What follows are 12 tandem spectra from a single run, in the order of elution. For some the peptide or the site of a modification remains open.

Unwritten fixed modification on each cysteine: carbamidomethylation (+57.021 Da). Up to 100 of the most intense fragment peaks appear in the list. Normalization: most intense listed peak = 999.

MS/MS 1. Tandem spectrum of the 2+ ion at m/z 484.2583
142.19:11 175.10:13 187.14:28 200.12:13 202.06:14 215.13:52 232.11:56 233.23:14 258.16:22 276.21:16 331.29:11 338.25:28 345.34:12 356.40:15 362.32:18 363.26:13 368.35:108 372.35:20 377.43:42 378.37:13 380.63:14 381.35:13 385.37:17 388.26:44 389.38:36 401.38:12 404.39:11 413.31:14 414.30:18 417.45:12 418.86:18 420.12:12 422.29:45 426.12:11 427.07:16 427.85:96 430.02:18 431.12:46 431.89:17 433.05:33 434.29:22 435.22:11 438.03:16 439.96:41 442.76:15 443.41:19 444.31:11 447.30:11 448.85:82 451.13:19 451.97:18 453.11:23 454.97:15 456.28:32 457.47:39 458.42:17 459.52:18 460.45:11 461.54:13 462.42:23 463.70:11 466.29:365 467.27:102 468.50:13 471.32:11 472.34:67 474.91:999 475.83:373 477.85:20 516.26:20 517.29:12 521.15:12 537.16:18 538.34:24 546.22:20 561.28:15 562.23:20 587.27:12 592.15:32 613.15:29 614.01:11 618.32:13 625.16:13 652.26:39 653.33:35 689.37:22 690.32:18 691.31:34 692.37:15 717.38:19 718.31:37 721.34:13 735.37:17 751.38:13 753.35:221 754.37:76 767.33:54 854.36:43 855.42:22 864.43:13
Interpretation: ITTDDKFK
Estimated confidence: 0.99
Explained intensity: 41%
Measured neutral mass: 966.502 Da
Assigned peaks: 187.14 (a2) | 215.13 (b2) | 368.35 (y6-18^2) | 422.29 (y3) | 427.85 (y7^2) | 431.12 (b4) | 474.91 (precursor-18^2) | 652.26 (y5) | 753.35 (y6) | 754.37 (y6+i) | 854.36 (y7) | 855.42 (y7+i)

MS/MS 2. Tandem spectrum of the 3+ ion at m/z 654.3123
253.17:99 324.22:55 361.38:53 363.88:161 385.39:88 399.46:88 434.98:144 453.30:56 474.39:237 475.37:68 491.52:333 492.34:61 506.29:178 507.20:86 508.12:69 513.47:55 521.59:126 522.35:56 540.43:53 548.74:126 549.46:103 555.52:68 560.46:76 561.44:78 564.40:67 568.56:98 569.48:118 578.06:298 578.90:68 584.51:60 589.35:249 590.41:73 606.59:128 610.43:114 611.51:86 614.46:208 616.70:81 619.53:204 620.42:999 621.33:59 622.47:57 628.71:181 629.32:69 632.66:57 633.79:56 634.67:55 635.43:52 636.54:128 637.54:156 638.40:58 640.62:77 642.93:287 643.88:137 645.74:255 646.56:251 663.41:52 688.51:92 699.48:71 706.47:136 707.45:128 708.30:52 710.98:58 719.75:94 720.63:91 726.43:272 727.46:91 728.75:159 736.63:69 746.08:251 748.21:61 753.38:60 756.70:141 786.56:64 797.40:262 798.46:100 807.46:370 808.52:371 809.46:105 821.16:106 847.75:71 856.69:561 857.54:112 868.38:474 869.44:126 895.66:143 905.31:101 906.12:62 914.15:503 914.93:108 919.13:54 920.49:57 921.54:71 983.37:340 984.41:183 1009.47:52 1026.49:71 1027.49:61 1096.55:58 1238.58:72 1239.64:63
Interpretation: KQGPEGSNDQITSLDTDR
Estimated confidence: 0.90
Explained intensity: 13%
Measured neutral mass: 1959.915 Da
Assigned peaks: 506.29 (y4) | 521.59 (b10^2) | 540.43 (b5) | 578.06 (b11^2) | 619.53 (y5 or b12-18^2) | 628.71 (b12^2) | 706.47 (y6) | 728.75 (b14^2) | 807.46 (y7) | 920.49 (y8)

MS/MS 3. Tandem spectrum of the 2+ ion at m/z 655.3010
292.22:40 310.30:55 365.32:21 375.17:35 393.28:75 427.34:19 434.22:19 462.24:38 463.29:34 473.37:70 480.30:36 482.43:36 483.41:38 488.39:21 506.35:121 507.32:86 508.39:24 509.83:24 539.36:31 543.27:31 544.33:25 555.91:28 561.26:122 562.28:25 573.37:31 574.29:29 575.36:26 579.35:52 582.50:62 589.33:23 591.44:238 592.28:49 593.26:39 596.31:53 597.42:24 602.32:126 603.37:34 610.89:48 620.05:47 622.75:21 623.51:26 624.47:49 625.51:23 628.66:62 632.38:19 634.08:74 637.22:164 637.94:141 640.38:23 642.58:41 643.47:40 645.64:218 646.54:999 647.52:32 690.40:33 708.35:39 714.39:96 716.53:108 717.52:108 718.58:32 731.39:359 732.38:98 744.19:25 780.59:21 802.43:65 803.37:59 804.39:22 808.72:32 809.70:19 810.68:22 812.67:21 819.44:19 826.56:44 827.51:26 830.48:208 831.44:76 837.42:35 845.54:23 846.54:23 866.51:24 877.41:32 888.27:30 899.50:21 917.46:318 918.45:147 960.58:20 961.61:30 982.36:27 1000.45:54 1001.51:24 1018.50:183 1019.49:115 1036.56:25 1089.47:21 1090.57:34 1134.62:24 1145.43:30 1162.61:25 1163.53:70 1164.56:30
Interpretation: AGYTSVEEYYK
Estimated confidence: 0.99
Explained intensity: 54%
Measured neutral mass: 1308.587 Da
Assigned peaks: 310.30 (y2) | 365.32 (a4) | 375.17 (b4-18) | 393.28 (b4) | 462.24 (b5-18) | 473.37 (y3) | 480.30 (b5) | 561.26 (b6-18) | 562.28 (b6-18+i) | 579.35 (b6) | 591.44 (y9^2) | 602.32 (y4) | 603.37 (y4+i) | 646.54 (precursor-18^2) | 690.40 (b7-18) | 708.35 (b7) | 714.39 (y5-17) | 731.39 (y5) | 732.38 (y5+i) | 819.44 (b8-18) | 830.48 (y6) | 831.44 (y6+i) | 837.42 (b8) | 899.50 (y7-18) | 917.46 (y7) | 918.45 (y7+i) | 1018.50 (y8) | 1019.49 (y8+i)

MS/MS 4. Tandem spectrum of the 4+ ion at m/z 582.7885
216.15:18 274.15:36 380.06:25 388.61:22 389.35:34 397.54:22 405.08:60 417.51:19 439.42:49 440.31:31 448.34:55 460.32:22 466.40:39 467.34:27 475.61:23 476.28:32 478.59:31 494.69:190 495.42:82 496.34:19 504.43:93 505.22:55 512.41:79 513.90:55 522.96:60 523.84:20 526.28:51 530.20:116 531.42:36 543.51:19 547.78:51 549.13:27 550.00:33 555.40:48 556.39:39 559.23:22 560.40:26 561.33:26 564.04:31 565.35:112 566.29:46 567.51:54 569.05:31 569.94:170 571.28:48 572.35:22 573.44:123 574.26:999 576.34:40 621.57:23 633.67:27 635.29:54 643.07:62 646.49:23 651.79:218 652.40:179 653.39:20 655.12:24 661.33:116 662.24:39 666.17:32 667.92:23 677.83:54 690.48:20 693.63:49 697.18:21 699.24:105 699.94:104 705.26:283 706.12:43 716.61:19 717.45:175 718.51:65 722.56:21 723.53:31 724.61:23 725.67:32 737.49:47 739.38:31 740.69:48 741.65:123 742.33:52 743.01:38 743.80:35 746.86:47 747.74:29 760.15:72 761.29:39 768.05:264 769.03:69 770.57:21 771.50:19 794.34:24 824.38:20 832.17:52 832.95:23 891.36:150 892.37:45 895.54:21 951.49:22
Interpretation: TNLHVTQTMEELCANPDVKK
Estimated confidence: 0.99
Explained intensity: 19%
Measured neutral mass: 2327.125 Da
Assigned peaks: 565.35 (b5) | 566.29 (b5+i) | 651.79 (y11^2) | 699.24 (b12^2 or y18-18^3) | 705.26 (y18^3) | 717.45 (y12^2) | 768.05 (y13^2) | 794.34 (b7) | 895.54 (b8)

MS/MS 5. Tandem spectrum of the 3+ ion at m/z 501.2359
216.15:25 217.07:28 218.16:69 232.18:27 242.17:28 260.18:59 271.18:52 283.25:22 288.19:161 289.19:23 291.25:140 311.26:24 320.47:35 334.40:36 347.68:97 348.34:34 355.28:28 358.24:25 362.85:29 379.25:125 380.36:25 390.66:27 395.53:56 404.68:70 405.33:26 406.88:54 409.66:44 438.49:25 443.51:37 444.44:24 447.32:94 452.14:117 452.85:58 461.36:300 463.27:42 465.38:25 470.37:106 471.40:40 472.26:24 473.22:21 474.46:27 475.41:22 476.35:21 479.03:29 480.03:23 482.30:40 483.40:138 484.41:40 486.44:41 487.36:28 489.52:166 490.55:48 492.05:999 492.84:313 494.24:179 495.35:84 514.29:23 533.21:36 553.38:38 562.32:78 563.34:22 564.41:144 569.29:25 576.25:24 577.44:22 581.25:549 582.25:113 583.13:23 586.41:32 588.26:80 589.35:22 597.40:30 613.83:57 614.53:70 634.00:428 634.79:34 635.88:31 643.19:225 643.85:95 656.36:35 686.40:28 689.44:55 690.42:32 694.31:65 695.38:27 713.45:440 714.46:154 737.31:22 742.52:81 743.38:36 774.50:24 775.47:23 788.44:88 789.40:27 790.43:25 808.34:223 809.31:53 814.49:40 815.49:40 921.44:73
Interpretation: DTNDKYAISDFGR
Estimated confidence: 0.99
Explained intensity: 29%
Measured neutral mass: 1500.686 Da
Assigned peaks: 217.07 (b2) | 232.18 (y2) | 291.25 (y5^2) | 347.68 (y6^2) | 379.25 (y3) | 380.36 (y3+i) | 452.14 (b8-18^2) | 461.36 (b8^2) | 494.24 (y4) | 581.25 (y5) | 582.25 (y5+i) | 643.19 (y11^2) | 694.31 (y6) | 695.38 (y6+i) | 737.31 (b6) | 808.34 (b7) | 809.31 (b7+i) | 921.44 (b8)

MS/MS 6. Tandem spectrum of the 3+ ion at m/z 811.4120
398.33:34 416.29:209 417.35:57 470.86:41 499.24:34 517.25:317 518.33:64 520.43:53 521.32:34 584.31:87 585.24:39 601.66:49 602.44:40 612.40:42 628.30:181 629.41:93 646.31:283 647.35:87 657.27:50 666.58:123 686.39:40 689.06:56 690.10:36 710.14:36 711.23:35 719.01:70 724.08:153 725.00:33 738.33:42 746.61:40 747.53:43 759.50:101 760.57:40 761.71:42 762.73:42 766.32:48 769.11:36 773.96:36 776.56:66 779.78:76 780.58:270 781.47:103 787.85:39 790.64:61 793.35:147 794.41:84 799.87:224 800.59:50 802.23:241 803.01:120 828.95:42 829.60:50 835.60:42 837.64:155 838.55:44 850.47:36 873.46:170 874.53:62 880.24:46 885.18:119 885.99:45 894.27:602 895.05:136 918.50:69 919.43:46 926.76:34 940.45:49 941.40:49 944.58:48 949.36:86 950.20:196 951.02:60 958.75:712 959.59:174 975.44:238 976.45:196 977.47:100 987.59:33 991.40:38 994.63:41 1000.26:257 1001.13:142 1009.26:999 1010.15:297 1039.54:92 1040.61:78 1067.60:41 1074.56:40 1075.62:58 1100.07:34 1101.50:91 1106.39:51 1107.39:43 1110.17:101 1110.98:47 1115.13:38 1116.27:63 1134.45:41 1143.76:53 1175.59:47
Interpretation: NVTLRPSTAVYEDLNIETPDGK
Estimated confidence: 0.99
Explained intensity: 52%
Measured neutral mass: 2431.214 Da
Assigned peaks: 416.29 (y4) | 417.35 (y4+i) | 517.25 (y5) | 518.33 (y5+i) | 584.31 (b5) | 585.24 (b5+i) | 628.30 (y6-18) | 629.41 (y6-18+i) | 646.31 (y6) | 647.35 (y6+i) | 666.58 (b12^2) | 724.08 (b13^2) | 759.50 (y7) | 760.57 (y7+i) | 780.58 (b14^2) | 837.64 (b15^2) | 873.46 (y8) | 874.53 (y8+i) | 885.18 (b16-18^2) | 894.27 (b16^2) | 940.45 (b9) | 958.75 (b17^2) | 1000.26 (b18-18^2) | 1009.26 (b18^2) | 1039.54 (b10) | 1101.50 (y10) | 1110.17 (y20^2)

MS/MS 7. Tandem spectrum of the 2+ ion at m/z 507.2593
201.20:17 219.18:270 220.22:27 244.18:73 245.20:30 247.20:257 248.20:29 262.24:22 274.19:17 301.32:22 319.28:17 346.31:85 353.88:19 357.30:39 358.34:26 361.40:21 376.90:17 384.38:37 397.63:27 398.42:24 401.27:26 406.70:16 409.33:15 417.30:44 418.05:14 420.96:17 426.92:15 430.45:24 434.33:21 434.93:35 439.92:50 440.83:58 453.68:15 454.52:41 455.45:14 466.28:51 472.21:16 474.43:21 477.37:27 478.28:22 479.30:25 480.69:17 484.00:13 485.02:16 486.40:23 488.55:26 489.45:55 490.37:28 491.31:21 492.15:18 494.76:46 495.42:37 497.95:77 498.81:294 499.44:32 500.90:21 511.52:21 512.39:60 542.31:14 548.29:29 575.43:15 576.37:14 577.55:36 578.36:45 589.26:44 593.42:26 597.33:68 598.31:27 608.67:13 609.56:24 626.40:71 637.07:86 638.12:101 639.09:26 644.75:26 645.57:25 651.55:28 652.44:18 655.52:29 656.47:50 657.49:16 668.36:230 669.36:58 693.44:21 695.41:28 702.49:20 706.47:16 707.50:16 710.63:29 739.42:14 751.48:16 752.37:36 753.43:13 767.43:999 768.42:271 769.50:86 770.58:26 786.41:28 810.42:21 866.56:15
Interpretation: FVVAMFGDK
Estimated confidence: 0.99
Explained intensity: 49%
Measured neutral mass: 1012.504 Da
Assigned peaks: 219.18 (a2) | 244.18 (y2-18) | 247.20 (b2) | 262.24 (y2) | 346.31 (b3) | 417.30 (b4) | 466.28 (y4) | 548.29 (b5) | 597.33 (y5) | 598.31 (y5+i) | 668.36 (y6) | 669.36 (y6+i) | 695.41 (b6) | 752.37 (b7) | 753.43 (b7+i) | 767.43 (y7) | 768.42 (y7+i)

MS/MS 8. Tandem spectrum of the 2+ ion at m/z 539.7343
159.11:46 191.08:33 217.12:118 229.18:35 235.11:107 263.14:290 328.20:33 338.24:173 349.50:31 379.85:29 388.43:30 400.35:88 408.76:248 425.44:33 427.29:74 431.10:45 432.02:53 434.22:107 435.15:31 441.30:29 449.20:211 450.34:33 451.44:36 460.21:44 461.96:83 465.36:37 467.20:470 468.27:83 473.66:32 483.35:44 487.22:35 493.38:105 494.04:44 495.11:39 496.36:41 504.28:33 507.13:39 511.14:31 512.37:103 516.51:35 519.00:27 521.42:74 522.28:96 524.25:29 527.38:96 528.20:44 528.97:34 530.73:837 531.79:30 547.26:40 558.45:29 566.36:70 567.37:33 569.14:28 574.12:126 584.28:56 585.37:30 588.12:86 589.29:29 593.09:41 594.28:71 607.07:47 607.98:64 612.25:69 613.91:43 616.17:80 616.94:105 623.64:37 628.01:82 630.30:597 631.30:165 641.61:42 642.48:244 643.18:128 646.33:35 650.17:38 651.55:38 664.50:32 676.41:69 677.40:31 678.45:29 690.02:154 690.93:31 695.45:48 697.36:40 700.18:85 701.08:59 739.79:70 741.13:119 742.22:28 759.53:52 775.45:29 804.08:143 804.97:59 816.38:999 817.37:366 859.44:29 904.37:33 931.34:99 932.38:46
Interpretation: FDWYEYR
Estimated confidence: 0.99
Explained intensity: 51%
Measured neutral mass: 1077.454 Da
Assigned peaks: 159.11 (imm(W)) | 235.11 (a2) | 263.14 (b2) | 338.24 (y2) | 408.76 (y5^2) | 431.10 (b3-18) | 449.20 (b3) | 450.34 (b3+i) | 467.20 (y3) | 468.27 (y3+i) | 530.73 (precursor-18^2) | 594.28 (b4-18) | 630.30 (y4) | 631.30 (y4+i) | 816.38 (y5) | 817.37 (y5+i) | 904.37 (b6) | 931.34 (y6) | 932.38 (y6+i)

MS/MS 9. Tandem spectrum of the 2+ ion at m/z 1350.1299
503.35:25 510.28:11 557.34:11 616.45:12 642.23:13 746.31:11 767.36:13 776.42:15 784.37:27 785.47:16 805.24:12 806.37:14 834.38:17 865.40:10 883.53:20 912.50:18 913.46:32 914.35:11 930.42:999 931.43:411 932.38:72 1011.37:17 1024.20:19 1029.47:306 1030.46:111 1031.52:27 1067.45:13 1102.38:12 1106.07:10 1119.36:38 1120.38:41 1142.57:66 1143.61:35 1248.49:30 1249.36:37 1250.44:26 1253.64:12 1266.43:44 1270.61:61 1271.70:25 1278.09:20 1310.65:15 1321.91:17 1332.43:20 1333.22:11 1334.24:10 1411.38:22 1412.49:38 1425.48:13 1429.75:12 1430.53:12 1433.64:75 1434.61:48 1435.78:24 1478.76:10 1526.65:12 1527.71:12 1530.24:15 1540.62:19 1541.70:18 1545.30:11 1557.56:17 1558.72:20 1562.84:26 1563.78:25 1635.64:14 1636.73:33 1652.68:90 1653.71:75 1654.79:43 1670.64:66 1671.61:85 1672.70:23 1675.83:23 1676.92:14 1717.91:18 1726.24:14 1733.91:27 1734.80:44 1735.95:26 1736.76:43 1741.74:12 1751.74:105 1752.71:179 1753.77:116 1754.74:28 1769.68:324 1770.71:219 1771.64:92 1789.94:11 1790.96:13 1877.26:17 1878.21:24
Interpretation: ENTEGEYSNLEYQIVPGCIENLK
Estimated confidence: 0.99
Explained intensity: 75%
Measured neutral mass: 2698.245 Da
Assigned peaks: 503.35 (y4) | 913.46 (y8-17) | 914.35 (y8-17+i) | 930.42 (y8) | 931.43 (y8+i) | 1029.47 (y9) | 1030.46 (y9+i) | 1119.36 (b10-18) | 1120.38 (b10-17) | 1142.57 (y10) | 1143.61 (y10+i) | 1248.49 (b11-18) | 1249.36 (b11-17) | 1250.44 (b11-17+i) | 1266.43 (b11) | 1270.61 (y11) | 1271.70 (y11+i) | 1411.38 (b12-18) | 1412.49 (b12-17) | 1433.64 (y12) | 1434.61 (y12+i) | 1562.84 (y13) | 1563.78 (y13+i) | 1652.68 (b14-18) | 1670.64 (b14) | 1671.61 (b14+i) | 1675.83 (y14) | 1676.92 (y14+i) | 1751.74 (b15-18) | 1752.71 (b15-17) | 1753.77 (b15-17+i) | 1769.68 (b15) | 1770.71 (b15+i)

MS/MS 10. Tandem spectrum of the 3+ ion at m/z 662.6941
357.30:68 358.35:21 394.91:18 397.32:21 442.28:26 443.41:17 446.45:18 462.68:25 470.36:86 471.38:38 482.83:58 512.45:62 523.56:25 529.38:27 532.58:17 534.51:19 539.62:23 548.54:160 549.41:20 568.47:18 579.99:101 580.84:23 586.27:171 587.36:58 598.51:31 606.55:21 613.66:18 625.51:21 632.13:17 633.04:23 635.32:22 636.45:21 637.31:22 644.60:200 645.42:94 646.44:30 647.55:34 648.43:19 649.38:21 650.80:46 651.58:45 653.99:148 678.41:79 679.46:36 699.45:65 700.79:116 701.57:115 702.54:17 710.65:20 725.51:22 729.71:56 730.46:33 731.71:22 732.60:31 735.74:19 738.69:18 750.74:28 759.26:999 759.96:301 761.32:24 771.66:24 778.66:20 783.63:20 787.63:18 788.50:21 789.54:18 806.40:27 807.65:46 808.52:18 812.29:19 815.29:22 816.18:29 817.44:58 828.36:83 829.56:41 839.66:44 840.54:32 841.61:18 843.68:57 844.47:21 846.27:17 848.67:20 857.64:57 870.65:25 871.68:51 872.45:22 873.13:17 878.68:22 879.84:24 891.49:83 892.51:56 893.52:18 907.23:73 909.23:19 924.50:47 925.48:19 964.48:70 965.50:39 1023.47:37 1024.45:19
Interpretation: DLDSHLPLPGIEIGDIGPK
Estimated confidence: 0.75
Measured neutral mass: 1985.060 Da
Assigned peaks: 529.38 (y5) | 548.54 (y11^2 or y16^3) | 579.99 (b11^2) | 586.27 (y6) | 587.36 (y6+i) | 644.60 (b12^2 or y13-18^2) | 699.45 (y7) | 700.79 (b13^2) | 828.36 (y8) | 829.56 (y8+i) | 891.49 (b8) | 892.51 (b8+i)

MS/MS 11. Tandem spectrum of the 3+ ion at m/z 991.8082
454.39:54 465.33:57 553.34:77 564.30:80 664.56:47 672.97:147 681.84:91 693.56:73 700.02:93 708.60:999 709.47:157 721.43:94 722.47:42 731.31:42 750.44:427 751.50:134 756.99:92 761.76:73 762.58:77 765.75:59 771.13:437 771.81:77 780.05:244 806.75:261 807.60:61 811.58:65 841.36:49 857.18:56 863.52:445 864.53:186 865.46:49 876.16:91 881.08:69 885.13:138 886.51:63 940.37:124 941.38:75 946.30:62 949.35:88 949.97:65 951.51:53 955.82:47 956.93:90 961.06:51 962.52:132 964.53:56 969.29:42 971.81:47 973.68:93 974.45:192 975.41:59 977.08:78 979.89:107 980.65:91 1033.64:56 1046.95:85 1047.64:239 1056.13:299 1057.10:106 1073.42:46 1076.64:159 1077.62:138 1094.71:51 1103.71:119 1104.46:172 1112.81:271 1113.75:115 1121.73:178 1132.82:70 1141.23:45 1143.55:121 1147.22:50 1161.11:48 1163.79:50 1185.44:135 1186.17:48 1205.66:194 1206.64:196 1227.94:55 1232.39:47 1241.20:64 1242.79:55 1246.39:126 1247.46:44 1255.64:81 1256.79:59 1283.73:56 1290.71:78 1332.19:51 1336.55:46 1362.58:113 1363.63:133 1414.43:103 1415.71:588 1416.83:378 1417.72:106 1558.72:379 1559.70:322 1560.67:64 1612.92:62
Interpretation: GSNTCEVHFDNTPVPLENVIGEVGGGFK
Estimated confidence: 0.99
Explained intensity: 48%
Measured neutral mass: 2972.403 Da
Assigned peaks: 465.33 (y5) | 564.30 (y6) | 681.84 (b12^2) | 708.60 (y14^2) | 731.31 (b7-17) | 750.44 (y8) | 751.50 (y8+i) | 771.13 (b14-18^2) | 780.05 (b14^2) | 806.75 (y16^2) | 857.18 (y17^2) | 863.52 (y9) | 864.53 (y9+i) | 876.16 (b16-18^2) | 885.13 (b16^2) | 949.35 (b17^2) | 962.52 (y10) | 1056.13 (b19^2) | 1076.64 (y11) | 1077.62 (y11+i) | 1103.71 (b20-18^2) | 1112.81 (b20^2) | 1141.23 (b21^2) | 1205.66 (y12) | 1283.73 (b24^2) | 1362.58 (b12) | 1414.43 (b27^2) | 1558.72 (b14) | 1559.70 (b14+i)

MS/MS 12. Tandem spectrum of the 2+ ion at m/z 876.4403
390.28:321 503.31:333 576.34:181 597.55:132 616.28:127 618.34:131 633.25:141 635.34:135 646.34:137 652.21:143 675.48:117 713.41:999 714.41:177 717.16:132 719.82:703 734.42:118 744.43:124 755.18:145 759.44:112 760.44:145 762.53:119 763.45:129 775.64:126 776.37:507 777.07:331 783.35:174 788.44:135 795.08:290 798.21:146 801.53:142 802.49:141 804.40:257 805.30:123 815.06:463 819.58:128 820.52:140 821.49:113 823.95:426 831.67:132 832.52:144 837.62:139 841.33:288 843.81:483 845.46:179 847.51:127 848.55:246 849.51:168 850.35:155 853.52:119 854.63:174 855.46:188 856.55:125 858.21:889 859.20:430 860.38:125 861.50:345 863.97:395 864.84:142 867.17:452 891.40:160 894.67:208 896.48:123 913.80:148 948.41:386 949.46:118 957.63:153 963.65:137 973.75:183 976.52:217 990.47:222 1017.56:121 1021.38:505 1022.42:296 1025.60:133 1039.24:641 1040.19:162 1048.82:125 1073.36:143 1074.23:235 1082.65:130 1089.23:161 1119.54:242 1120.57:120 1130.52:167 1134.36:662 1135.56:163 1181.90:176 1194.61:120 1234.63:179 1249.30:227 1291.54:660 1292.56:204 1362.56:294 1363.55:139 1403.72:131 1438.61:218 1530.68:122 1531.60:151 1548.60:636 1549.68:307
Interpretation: EALFGDENYPILWGK
Estimated confidence: 0.90
Explained intensity: 45%
Measured neutral mass: 1750.866 Da
Assigned peaks: 390.28 (y3) | 503.31 (y4) | 616.28 (y5) | 633.25 (b6) | 646.34 (y11^2) | 713.41 (y6) | 714.41 (y6+i) | 719.82 (y12^2) | 776.37 (y13^2) | 858.21 (b8-18) | 859.20 (b8-18+i) | 867.17 (precursor-18^2) | 990.47 (y8) | 1021.38 (b9-18) | 1022.42 (b9-18+i) | 1039.24 (b9) | 1040.19 (b9+i) | 1119.54 (y9) | 1120.57 (y9+i) | 1234.63 (y10) | 1249.30 (b11) | 1291.54 (y11) | 1292.56 (y11+i) | 1362.56 (b12) | 1363.55 (b12+i) | 1438.61 (y12) | 1530.68 (b13-18) | 1531.60 (b13-17) | 1548.60 (b13) | 1549.68 (b13+i)

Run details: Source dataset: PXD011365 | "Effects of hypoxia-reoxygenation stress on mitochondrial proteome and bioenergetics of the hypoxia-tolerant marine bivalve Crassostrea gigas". This one is from Magallana gigas. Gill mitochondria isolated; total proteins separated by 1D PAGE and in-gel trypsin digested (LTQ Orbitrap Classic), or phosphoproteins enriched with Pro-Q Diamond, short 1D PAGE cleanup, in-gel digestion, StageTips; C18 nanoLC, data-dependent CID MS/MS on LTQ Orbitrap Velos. Sample details: material: gill mitochondria; extract: phosphoprotein-enriched mitochondrial proteins. enzyme=trypsin. Method used for fragmentation: CID. Fragment masses are of low resolution, good to about 0.5 m/z.